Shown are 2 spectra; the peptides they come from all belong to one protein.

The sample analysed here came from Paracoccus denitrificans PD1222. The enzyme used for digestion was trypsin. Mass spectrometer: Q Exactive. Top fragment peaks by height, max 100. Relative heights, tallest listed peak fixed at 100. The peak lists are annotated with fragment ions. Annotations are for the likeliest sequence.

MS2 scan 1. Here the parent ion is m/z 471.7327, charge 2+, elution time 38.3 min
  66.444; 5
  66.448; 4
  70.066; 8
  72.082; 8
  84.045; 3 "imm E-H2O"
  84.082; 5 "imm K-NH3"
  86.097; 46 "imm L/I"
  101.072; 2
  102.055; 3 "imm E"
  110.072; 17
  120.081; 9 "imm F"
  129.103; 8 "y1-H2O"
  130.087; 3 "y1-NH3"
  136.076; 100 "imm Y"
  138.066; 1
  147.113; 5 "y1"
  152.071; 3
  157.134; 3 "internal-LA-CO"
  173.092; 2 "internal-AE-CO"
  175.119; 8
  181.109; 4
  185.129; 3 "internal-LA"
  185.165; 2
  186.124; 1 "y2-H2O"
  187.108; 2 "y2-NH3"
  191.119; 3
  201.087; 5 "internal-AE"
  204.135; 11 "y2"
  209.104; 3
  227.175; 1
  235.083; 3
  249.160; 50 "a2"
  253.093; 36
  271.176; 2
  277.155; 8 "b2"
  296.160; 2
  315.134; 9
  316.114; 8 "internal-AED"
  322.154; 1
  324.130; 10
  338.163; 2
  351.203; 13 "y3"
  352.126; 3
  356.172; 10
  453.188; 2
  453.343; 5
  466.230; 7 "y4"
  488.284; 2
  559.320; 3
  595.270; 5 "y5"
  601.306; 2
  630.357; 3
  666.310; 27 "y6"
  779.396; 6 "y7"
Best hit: YLAEDFGK, 99%

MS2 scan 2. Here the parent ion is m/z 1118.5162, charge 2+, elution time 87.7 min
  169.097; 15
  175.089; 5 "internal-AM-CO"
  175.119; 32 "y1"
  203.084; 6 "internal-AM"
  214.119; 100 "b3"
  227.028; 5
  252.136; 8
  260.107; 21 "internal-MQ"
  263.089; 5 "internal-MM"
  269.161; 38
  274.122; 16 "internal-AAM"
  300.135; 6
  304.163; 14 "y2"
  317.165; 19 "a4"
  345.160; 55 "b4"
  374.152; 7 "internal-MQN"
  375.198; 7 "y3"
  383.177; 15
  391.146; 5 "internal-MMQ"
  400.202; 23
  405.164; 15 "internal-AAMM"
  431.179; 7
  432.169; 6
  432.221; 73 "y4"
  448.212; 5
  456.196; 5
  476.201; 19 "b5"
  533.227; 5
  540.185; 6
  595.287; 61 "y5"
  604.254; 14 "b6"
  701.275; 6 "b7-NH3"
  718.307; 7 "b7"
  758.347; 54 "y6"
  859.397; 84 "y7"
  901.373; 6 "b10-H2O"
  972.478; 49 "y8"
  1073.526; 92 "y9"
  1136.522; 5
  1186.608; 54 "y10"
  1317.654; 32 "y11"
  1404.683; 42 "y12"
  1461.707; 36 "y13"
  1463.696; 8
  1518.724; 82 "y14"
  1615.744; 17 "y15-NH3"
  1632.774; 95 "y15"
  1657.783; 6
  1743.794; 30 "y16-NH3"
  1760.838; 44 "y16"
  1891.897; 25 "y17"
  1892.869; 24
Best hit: AAAMMQNGGSMLTLTYYGAER, 99%

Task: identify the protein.
Enoyl-[acyl-carrier-protein] reductase [NADH] (Pden_0857, A1B0C5).

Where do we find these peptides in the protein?
AAAMMQNGGSMLTLTYYGAER (136-156), YLAEDFGK (177-184).

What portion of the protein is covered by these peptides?
11% coverage, from 29 of 275 residues.